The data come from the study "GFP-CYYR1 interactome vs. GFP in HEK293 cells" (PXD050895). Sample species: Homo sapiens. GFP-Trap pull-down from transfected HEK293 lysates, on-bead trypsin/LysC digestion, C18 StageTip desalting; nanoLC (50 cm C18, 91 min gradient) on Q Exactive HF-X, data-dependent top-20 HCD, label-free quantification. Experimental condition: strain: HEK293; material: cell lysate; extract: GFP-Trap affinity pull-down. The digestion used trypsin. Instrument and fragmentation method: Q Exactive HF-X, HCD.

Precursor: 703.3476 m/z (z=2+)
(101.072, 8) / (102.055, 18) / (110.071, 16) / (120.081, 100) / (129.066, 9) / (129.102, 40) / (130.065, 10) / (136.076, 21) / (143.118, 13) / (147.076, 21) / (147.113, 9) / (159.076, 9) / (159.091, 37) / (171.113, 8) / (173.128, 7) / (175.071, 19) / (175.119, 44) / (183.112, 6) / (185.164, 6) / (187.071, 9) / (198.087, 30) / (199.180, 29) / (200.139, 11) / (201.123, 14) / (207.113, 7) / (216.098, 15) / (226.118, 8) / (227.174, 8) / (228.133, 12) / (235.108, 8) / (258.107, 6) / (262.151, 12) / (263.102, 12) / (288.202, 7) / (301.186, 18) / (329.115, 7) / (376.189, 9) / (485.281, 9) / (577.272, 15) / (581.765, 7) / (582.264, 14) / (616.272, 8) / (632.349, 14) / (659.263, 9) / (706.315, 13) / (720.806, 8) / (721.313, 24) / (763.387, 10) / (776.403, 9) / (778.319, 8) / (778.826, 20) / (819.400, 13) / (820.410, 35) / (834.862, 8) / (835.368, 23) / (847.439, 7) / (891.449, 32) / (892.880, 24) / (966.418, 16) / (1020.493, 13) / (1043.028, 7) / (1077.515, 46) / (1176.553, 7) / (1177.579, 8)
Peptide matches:
1. ASGLGEAGMSAWLR, probability 99%
Monoisotopic mass: 1404.6820 Da
Error: -1.0 ppm
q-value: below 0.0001
From protein: Phosphatidylinositol 3,4,5-trisphosphate 5-phosphatase 2 (INPPL1, O15357)
Residues: 1193-1206
Neutral mass: 1404.681 Da
Order not fixed by the main ion series: A1-S2, S10-W12
Fragment matches:
  102.06 imm E
  159.08 b2
  159.09 imm W
  175.12 y1
  198.09 b3-H2O
  216.10 b3
  228.13 int(GLG)
  258.11 int(GEA)
  288.20 y2
  632.35 y5
  763.39 y6
  820.41 y7
  891.45 y8
  1020.49 y9
  1077.52 y10
Probable second peptide in the scan: LLWANKPDKLQQAKDEILEWESR, charge 4, m/z 703.38; its peaks: b2 227.17, y2 262.15, y4 577.27, y5 706.32, y6 819.40, y9 1176.55